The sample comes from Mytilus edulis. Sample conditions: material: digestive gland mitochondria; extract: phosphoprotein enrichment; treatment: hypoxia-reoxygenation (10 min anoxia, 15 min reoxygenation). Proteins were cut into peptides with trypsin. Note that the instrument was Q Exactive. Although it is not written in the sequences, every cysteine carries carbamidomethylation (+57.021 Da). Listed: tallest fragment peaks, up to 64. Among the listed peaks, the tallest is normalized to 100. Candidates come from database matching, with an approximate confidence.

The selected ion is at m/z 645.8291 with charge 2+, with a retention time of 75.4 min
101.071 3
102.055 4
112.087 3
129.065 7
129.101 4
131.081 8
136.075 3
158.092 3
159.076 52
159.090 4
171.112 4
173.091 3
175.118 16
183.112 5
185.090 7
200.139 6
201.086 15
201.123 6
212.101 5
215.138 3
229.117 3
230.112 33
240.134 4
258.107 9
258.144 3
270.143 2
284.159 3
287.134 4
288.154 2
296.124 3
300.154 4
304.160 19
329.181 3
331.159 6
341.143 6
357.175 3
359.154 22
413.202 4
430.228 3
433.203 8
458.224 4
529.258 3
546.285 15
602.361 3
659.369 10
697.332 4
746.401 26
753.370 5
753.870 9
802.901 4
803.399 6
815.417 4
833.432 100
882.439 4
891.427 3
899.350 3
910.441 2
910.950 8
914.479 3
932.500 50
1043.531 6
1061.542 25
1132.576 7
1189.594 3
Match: TGAEVSSILEER
Assignment confidence: almost certain, 99%
Modified residues: none
Elemental formula: C53H91N15O22
Error: -2.1 ppm
Explained intensity: 83%
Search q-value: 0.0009
From protein: ATP synthase subunit alpha (MEDL_55948, A0A8S3UNN8)
Protein positions: 45-56
Measured neutral mass: 1289.644 Da
Peptide ends: one end was not made by the enzyme
Labelled peaks:
833.43,y7
159.08,b2
932.50,y8
230.11,b3
746.40,y6
1061.54,y9
359.15,b4
304.16,y2
175.12,y1
201.09,int(AE)
546.29,y4
659.37,y5
258.11,int(GAE)
433.20,y3
131.08,a2
1132.58,y10
129.07,int(GA)
201.12,int(SI)
341.14,b4-H2O
331.16,a4
1043.53,y9-H2O
183.11,int(SI-H2O)
212.10,b3-H2O
102.06,imm. E
458.22,b5
815.42,y7-H2O
287.13,y2-NH3
300.15,int(AEV)
1189.59,y11
529.26,y4-NH3
430.23,a5
357.18,int(GAEV)
101.07,int(GA-CO)
158.09,y1-NH3
112.09,imm. R-NH3
229.12,int(EV)
173.09,int(AE-CO)
270.14,int(SSI-H2O)
288.15,int(SSI)